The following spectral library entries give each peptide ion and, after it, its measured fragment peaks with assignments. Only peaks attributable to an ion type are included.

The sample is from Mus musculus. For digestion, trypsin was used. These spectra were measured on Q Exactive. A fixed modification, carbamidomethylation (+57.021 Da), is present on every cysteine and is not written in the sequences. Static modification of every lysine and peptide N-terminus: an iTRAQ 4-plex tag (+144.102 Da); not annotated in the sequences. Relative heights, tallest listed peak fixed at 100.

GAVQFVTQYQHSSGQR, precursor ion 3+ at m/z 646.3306
• mz=101.071 | height=12 | annotation=imm(Q)
• mz=110.071 | height=30 | annotation=imm(H)
• mz=120.081 | height=31 | annotation=imm(F)
• mz=136.076 | height=27 | annotation=imm(Y)
• mz=145.108 | height=19 | annotation=cleaved tag
• mz=175.119 | height=35 | annotation=y1
• mz=230.113 | height=12 | annotation=int(TQ)
• mz=273.168 | height=21 | annotation=b2
• mz=344.241 | height=16 | annotation=a3
• mz=372.236 | height=45 | annotation=b3
• mz=447.231 | height=13 | annotation=y4
• mz=472.300 | height=9 | annotation=a4
• mz=500.295 | height=100 | annotation=b4
• mz=534.263 | height=47 | annotation=y5
• mz=671.322 | height=47 | annotation=y6
• mz=746.433 | height=22 | annotation=b6
• mz=782.353 | height=11 | annotation=y7-NH3
• mz=799.381 | height=24 | annotation=y7
• mz=829.470 | height=14 | annotation=b7-H2O
• mz=962.444 | height=26 | annotation=y8
• mz=1090.501 | height=9 | annotation=y9
• mz=1191.550 | height=18 | annotation=y10
Posterior probability: 99%

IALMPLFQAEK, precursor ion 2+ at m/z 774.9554
• mz=120.081 | height=27 | annotation=imm(F)
• mz=145.108 | height=47 | annotation=cleaved tag
• mz=183.149 | height=19 | annotation=int(PL-CO)
• mz=211.144 | height=22 | annotation=int(PL)
• mz=230.198 | height=13 | annotation=a1
• mz=258.193 | height=25 | annotation=b1
• mz=291.215 | height=86 | annotation=y1
• mz=329.230 | height=55 | annotation=b2
• mz=358.213 | height=10 | annotation=int(PLF)
• mz=402.246 | height=12 | annotation=y2-H2O
• mz=414.319 | height=41 | annotation=a3
• mz=420.258 | height=26 | annotation=y2
• mz=442.314 | height=100 | annotation=b3
• mz=460.253 | height=16 | annotation=int(LFQA)
• mz=486.272 | height=9 | annotation=int(PLFQ)
• mz=491.295 | height=38 | annotation=y3
• mz=545.361 | height=8 | annotation=a4
• mz=573.355 | height=18 | annotation=b4
• mz=601.346 | height=8 | annotation=y4-H2O
• mz=602.328 | height=14 | annotation=y4-NH3
• mz=619.352 | height=17 | annotation=y4
• mz=766.423 | height=29 | annotation=y5
• mz=879.509 | height=10 | annotation=y6
• mz=976.559 | height=67 | annotation=y7
• mz=1107.598 | height=16 | annotation=y8
Posterior probability: 99%